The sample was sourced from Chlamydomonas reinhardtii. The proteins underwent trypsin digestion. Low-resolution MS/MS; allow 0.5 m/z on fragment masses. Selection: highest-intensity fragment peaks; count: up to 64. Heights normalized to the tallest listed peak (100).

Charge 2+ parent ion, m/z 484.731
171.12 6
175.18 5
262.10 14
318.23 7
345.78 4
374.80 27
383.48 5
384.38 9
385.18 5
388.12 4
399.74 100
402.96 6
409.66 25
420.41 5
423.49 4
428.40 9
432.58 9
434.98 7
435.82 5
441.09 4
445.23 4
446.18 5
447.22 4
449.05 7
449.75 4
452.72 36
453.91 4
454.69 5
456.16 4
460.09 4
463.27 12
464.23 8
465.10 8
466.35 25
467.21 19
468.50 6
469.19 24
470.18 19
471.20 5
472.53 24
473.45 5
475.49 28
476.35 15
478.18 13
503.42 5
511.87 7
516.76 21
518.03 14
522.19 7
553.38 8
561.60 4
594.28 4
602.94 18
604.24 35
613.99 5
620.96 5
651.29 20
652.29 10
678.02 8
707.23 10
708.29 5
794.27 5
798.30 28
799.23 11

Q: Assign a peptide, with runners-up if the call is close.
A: AVM[Oxidation]EM[Oxidation]LSR [0.99]

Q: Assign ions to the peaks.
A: y1 = 175.18, y2 = 262.10, y4 = 522.19, y5 = 651.29, y6 = 798.30, y6++ = 399.74, b2 = 171.12, b3 = 318.23, b5 = 594.28, b6 = 707.23, b7 = 794.27, y5 isotope = 652.29, b6 isotope = 708.29, y6 isotope = 799.23

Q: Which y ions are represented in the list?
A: y1, y2, y4, y5 and y6.

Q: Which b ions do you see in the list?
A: b2, b3, b5, b6 and b7.

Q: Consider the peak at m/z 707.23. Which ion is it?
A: The signal at m/z 707.23 corresponds to b6, namely the first 6 residues (AVMEML), charge 1+.